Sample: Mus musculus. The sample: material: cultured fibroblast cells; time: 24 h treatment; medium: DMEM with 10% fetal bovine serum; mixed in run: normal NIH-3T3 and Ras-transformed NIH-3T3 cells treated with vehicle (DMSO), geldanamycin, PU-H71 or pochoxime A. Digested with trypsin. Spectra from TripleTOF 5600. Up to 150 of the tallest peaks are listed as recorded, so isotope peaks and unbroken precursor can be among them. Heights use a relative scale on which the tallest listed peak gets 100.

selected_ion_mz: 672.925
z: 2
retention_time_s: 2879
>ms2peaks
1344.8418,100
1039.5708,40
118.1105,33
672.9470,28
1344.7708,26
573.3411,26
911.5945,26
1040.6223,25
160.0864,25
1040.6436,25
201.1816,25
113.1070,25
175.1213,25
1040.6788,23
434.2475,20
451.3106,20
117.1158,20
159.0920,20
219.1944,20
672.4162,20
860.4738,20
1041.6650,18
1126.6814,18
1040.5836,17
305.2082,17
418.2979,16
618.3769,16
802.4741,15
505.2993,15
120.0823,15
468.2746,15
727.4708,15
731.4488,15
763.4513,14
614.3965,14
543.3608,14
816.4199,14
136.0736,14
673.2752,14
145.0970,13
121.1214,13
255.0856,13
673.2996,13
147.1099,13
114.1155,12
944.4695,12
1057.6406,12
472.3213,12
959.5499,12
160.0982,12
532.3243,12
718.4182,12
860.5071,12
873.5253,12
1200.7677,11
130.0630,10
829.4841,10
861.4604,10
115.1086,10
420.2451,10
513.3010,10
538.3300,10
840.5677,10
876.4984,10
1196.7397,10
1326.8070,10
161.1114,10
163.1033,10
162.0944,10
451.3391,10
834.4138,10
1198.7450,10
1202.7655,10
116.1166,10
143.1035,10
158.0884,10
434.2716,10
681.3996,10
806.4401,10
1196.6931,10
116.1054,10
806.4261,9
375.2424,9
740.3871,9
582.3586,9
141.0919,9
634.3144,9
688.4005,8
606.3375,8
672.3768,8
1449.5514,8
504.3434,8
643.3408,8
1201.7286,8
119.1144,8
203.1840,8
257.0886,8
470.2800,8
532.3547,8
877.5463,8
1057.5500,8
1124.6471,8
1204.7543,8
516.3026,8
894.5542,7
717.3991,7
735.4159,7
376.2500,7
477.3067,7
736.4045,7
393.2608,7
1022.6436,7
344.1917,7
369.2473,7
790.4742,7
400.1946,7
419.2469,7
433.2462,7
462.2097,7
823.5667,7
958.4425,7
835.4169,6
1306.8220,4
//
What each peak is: y1 +R = 175.12, y4 +LAL = 472.32, y5 +A = 543.36, y6 +A = 614.40, y7 +L = 727.47, y8 +L = 840.57, y9 +A = 911.59, b1 +[iTRAQ8plex]-E = 434.25, b2 +A = 505.30, b3 +L = 618.38, b4 +L = 731.45, b6 +AA = 873.53, b8 +LA = 1057.64, y1-17 = 158.09, y9-17 = 894.55, a2 = 477.31, prec = 1344.84, tag ion = 305.21, reporter ion = 113.11, reporter ion = 114.12, reporter ion = 115.11, reporter ion = 116.11, reporter ion = 116.12, reporter ion = 117.12, reporter ion = 118.11, reporter ion = 119.11, reporter ion = 121.12
Sequence: [iTRAQ8plex]-EALLAALALR
Estimated confidence: 99%
Intensity explained: 30%
Species: Mus musculus
Residues whose order the peaks leave open: L7-A8